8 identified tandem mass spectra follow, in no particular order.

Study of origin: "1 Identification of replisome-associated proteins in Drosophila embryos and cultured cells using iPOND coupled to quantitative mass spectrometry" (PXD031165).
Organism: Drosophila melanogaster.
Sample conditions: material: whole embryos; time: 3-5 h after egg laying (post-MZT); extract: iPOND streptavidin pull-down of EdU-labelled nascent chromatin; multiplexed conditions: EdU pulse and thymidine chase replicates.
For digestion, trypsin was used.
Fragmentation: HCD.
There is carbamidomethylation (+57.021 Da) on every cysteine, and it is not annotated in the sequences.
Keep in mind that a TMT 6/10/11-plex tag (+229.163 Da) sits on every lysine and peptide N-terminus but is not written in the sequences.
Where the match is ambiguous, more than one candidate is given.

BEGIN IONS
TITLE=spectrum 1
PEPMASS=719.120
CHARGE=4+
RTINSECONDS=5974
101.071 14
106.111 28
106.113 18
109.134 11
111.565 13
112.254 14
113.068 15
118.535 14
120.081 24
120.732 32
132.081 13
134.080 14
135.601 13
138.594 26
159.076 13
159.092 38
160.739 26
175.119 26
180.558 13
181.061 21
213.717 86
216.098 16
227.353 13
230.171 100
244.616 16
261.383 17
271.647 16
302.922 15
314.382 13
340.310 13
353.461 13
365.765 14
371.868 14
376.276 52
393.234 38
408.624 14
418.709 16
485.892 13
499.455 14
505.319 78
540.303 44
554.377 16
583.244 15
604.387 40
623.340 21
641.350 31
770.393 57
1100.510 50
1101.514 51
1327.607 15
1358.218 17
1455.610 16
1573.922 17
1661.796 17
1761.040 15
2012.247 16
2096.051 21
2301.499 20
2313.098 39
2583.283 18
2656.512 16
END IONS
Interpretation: YFTESQDIAASADDVLQWVEK
Chance of being right: 90%
Fragment ions:
101.071 Q immonium
120.081 F immonium
159.092 W immonium
230.171 tag ion
376.276 y1
393.234 b1
505.319 y2
540.303 b2
604.387 y3
623.340 b3-H2O
641.350 b3
770.393 b4
1100.510 b7
1101.514 b7 M+1

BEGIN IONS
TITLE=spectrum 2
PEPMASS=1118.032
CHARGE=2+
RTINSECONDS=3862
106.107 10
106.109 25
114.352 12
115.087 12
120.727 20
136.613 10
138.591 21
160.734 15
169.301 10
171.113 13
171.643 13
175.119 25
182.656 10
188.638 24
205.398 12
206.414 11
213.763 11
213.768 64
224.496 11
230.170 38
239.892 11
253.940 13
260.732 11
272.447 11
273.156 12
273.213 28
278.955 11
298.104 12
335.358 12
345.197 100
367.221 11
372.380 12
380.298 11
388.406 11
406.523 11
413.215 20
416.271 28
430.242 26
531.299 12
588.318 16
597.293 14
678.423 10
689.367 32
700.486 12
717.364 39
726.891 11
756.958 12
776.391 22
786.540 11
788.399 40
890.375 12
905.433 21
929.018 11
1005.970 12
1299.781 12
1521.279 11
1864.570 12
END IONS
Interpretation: DVSGEALQDADEASSTPTGR
Chance of being right: 90%
Fragment ions:
175.119 y1
230.170 tag ion
345.197 b1
413.215 y4-NH3
416.271 a2
430.242 y4
531.299 b3
588.318 b4
689.367 a5
717.364 b5
776.391 y8
788.399 b6
905.433 y9

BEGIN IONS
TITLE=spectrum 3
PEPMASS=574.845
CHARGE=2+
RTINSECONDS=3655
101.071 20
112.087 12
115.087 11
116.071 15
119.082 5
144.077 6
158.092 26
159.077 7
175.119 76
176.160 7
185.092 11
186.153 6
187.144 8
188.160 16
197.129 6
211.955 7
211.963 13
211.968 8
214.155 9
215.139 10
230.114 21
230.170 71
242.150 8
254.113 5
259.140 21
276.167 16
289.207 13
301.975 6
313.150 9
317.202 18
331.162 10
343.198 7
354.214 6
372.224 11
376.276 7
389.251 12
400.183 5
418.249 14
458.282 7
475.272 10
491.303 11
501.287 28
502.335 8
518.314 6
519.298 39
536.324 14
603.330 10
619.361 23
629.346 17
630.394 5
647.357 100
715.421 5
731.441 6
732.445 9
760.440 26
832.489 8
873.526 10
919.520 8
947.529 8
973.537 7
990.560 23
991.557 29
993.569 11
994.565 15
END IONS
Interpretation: STTQILTR
Chance of being right: 99%
Fragment ions:
101.071 Q immonium
112.087 R-NH3 immonium
158.092 y1-NH3
175.119 y1
187.144 internal LT-CO
197.129 internal LT-H2O
214.155 internal QI-CO
215.139 internal LT
230.114 internal TQ
230.170 tag ion
242.150 internal QI
259.140 y2-NH3
276.167 y2
289.207 a1
313.150 internal TTQ-H2O
317.202 b1
331.162 internal TTQ
343.198 internal TQI
372.224 y3-NH3
389.251 y3
418.249 b2
491.303 a3
501.287 b3-H2O
502.335 y4
519.298 b3
619.361 a4
629.346 b4-H2O
630.394 y5
647.357 b4
731.441 y6
732.445 a5
760.440 b5
832.489 y7
873.526 b6

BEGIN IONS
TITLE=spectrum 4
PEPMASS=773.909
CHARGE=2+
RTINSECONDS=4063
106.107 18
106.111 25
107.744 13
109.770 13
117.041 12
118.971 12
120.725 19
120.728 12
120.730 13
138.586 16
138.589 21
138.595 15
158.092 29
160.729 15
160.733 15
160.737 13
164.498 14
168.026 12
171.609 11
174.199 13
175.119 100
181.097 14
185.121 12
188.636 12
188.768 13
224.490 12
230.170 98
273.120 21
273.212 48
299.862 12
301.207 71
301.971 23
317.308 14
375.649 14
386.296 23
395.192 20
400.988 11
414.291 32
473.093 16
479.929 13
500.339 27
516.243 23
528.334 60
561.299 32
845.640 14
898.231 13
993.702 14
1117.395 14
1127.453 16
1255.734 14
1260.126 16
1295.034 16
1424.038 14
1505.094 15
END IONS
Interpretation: ALNPM[Oxidation]VDISADR
Chance of being right: 90%
Fragment ions:
158.092 y1-NH3
175.119 y1
230.170 tag ion
273.120 y2-NH3
273.212 a1
301.207 b1
386.296 a2
414.291 b2
500.339 a3
528.334 b3
561.299 y5

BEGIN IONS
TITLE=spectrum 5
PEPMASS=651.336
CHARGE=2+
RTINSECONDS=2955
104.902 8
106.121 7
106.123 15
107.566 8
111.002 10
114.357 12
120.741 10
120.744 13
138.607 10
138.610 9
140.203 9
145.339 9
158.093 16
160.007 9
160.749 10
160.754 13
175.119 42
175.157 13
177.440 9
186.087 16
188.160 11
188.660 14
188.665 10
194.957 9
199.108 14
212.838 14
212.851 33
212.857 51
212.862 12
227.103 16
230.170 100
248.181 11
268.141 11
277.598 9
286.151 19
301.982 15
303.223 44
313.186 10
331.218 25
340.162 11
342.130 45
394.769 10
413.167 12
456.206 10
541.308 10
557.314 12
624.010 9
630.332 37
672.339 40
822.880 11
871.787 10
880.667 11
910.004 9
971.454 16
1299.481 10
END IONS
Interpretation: TPEDAANAQR
Chance of being right: 90%
Fragment ions:
158.093 y1-NH3
175.119 y1
230.170 tag ion
286.151 y2-NH3
303.223 a1
331.218 b1
342.130 internal PED
413.167 internal PEDA
557.314 b3
630.332 y6
672.339 b4
971.454 y9

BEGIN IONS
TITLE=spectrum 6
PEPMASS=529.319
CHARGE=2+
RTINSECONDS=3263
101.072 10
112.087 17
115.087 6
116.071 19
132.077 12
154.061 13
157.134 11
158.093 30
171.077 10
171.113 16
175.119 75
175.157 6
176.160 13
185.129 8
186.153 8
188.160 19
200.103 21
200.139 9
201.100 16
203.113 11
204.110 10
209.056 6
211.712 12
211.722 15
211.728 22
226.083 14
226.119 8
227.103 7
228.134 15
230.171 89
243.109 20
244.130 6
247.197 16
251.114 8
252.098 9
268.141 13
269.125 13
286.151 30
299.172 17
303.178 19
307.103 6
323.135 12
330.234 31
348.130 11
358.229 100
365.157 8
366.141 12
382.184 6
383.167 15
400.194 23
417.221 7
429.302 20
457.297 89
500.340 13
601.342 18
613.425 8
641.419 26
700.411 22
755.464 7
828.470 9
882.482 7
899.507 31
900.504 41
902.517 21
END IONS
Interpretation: QVALNQR
Chance of being right: 90%
Fragment ions:
101.072 Q immonium
112.087 R-NH3 immonium
157.134 internal AL-CO
158.093 y1-NH3
171.113 internal VA
175.119 y1
185.129 internal AL
200.139 internal LN-CO
228.134 internal LN
230.171 tag ion
243.109 internal NQ
286.151 y2-NH3
299.172 internal ALN
303.178 y2
330.234 a1
358.229 b1
400.194 y3-NH3
417.221 y3
429.302 a2
457.297 b2
500.340 a3
601.342 y5
613.425 a4
641.419 b4
700.411 y6
755.464 b5

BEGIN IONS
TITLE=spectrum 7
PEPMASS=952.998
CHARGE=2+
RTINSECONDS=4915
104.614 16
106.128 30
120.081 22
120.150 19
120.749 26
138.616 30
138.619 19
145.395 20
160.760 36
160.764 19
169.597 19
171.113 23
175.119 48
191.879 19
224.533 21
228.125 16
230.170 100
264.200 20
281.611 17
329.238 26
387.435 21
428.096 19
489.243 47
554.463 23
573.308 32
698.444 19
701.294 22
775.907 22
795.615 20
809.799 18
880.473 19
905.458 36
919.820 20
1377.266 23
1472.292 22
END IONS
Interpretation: VEDQGFLIAVDNAER
Chance of being right: 90%
Fragment ions:
120.081 F immonium
175.119 y1
230.170 tag ion
329.238 b1
489.243 y4
573.308 b3
905.458 b6

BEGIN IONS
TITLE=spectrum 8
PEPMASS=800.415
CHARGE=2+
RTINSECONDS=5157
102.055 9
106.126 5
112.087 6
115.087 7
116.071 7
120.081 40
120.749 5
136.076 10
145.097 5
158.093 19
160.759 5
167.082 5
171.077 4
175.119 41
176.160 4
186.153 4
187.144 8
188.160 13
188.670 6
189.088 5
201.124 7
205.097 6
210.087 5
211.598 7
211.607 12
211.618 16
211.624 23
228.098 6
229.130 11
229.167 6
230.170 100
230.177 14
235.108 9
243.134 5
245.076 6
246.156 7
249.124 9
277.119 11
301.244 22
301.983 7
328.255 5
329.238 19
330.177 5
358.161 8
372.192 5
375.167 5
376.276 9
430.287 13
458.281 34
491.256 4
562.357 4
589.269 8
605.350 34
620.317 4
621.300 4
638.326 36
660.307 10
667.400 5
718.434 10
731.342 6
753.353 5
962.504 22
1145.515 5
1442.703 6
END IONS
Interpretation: VEFLEDFGSTAR
Chance of being right: 99%
Fragment ions:
102.055 E immonium
112.087 R-NH3 immonium
120.081 F immonium
158.093 y1-NH3
171.077 internal ST-H2O
175.119 y1
189.088 internal ST
205.097 internal FG
229.130 y2-NH3
230.170 tag ion
243.134 internal LE
245.076 internal ED
246.156 y2
249.124 internal EF-CO
277.119 internal EF
301.244 a1
329.238 b1
330.177 y3-NH3
358.161 internal LED
430.287 a2
458.281 b2
491.256 y5
605.350 b3
620.317 y6-H2O
621.300 y6-NH3
638.326 y6
718.434 b4
753.353 y7
962.504 b6